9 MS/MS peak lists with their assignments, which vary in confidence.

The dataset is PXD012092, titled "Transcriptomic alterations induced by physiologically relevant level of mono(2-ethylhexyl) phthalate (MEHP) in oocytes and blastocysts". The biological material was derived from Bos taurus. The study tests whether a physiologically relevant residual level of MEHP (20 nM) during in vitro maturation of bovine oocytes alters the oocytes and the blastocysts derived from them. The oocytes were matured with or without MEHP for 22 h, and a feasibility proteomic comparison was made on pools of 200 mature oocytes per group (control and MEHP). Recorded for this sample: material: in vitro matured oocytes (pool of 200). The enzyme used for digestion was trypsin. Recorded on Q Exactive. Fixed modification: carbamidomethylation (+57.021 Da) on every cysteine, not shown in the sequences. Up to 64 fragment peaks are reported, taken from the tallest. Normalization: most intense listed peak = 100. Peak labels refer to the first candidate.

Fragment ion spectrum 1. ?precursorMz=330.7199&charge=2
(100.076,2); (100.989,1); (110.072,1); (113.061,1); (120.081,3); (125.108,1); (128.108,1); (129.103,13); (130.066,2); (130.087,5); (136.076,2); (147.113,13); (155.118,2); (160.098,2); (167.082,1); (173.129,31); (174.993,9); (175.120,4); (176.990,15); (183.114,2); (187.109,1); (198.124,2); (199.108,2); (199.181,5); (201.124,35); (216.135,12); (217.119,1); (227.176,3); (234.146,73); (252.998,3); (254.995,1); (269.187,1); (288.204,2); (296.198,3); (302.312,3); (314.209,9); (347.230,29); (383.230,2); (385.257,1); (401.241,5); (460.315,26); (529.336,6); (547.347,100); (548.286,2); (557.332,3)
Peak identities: nothing assigned
What it could be: no confident match

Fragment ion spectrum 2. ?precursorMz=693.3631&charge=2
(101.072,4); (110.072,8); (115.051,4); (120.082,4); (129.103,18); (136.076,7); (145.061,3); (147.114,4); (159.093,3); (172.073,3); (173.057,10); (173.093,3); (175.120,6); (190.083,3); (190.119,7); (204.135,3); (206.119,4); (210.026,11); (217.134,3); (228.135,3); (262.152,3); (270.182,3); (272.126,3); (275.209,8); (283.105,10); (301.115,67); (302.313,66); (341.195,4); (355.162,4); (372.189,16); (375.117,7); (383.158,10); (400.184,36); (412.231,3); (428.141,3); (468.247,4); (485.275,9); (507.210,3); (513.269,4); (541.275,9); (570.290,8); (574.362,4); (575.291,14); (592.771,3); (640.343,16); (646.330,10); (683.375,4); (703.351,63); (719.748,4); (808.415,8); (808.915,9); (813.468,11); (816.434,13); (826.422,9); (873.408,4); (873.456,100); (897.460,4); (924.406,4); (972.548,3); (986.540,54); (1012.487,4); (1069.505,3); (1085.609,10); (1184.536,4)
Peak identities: nothing assigned
What it could be: unknown

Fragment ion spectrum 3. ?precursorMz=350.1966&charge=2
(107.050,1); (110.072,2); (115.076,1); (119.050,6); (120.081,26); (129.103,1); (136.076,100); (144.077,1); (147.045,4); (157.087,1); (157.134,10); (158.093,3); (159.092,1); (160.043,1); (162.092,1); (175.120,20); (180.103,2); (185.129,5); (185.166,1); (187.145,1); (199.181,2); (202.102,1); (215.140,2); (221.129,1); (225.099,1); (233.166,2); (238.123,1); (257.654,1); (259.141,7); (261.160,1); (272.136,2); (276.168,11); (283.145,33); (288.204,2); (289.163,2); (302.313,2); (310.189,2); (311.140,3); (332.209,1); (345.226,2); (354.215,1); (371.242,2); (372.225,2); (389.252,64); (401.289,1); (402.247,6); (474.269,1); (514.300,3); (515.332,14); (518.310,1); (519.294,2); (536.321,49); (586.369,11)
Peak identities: nothing assigned
What it could be: not identified

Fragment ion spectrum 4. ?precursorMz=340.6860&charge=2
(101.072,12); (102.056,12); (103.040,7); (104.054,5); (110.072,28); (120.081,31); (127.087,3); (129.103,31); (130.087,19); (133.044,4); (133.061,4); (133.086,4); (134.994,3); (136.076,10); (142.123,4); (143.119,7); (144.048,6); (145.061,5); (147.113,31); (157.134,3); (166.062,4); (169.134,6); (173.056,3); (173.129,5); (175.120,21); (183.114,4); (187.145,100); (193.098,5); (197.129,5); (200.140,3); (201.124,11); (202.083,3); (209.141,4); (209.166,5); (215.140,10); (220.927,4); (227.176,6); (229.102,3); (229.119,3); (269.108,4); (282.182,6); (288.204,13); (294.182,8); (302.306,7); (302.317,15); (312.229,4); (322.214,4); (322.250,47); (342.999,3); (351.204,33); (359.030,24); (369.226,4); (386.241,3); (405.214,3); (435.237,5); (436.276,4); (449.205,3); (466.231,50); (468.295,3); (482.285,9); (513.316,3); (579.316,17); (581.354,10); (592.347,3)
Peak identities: nothing assigned
What it could be: none found

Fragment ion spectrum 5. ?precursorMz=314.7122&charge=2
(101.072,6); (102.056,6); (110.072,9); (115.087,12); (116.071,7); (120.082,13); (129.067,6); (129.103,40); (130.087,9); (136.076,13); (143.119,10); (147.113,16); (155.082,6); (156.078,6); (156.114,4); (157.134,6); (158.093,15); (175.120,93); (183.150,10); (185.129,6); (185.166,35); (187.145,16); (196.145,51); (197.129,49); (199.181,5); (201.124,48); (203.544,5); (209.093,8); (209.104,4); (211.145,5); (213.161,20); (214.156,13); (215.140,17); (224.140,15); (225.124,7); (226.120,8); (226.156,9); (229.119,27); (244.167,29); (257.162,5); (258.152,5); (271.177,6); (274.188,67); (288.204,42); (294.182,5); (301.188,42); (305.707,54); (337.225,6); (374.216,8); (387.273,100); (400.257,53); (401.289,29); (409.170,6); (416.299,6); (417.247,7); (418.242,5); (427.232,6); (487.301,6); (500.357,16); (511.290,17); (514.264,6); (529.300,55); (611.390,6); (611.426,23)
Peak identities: nothing assigned
What it could be: unknown

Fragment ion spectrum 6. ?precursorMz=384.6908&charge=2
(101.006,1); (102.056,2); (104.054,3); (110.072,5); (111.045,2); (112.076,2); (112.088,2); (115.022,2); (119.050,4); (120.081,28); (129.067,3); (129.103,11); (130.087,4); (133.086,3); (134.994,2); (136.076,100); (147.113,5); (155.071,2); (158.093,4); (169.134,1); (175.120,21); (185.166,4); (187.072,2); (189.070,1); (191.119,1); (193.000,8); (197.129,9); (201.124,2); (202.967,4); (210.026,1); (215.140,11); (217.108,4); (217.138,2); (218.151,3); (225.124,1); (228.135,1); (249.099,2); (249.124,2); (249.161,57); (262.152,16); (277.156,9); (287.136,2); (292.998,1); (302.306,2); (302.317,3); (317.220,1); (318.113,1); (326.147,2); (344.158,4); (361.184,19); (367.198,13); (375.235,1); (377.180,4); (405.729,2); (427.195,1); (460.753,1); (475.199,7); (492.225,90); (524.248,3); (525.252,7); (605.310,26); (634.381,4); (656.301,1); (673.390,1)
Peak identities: nothing assigned
What it could be: no reliable match

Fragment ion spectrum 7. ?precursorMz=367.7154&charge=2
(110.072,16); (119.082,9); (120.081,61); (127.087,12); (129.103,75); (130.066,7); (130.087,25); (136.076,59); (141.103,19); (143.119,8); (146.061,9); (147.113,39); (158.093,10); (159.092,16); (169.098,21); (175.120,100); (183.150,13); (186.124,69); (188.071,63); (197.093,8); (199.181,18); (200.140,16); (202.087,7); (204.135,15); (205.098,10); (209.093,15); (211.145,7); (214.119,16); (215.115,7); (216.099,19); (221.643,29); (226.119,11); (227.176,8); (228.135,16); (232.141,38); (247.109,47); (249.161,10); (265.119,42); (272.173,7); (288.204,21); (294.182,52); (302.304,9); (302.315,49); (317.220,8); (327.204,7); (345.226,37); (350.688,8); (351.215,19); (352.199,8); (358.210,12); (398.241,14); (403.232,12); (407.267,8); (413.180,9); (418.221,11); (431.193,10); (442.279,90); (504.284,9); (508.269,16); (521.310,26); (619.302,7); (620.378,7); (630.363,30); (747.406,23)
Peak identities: nothing assigned
What it could be: none found

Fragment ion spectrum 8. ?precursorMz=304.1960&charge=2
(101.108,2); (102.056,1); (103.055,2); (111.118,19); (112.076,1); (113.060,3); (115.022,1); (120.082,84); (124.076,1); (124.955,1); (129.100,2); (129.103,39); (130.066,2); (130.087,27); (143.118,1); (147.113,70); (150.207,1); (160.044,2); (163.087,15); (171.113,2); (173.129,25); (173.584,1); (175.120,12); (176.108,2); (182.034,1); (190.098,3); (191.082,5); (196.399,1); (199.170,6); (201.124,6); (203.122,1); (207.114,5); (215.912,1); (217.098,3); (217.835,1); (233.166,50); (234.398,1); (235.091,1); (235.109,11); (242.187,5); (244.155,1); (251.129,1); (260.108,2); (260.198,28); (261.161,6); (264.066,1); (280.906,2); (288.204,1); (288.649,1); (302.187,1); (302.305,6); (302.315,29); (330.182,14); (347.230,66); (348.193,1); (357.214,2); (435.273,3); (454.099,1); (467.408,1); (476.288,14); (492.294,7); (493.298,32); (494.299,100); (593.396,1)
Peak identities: nothing assigned
What it could be: none found

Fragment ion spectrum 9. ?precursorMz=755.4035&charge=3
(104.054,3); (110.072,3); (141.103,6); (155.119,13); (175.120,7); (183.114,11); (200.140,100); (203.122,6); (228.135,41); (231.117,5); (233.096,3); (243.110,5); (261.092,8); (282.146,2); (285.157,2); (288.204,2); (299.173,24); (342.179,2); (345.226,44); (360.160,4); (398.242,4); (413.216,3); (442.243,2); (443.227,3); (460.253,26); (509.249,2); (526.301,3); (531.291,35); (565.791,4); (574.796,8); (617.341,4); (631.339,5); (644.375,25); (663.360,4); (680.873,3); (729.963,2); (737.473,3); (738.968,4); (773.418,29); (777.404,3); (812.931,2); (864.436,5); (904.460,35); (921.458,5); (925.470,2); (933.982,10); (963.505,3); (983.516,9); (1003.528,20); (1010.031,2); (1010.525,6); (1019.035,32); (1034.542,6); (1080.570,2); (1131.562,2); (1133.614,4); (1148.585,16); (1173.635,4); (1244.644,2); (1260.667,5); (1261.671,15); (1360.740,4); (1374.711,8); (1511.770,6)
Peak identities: nothing assigned
What it could be: unknown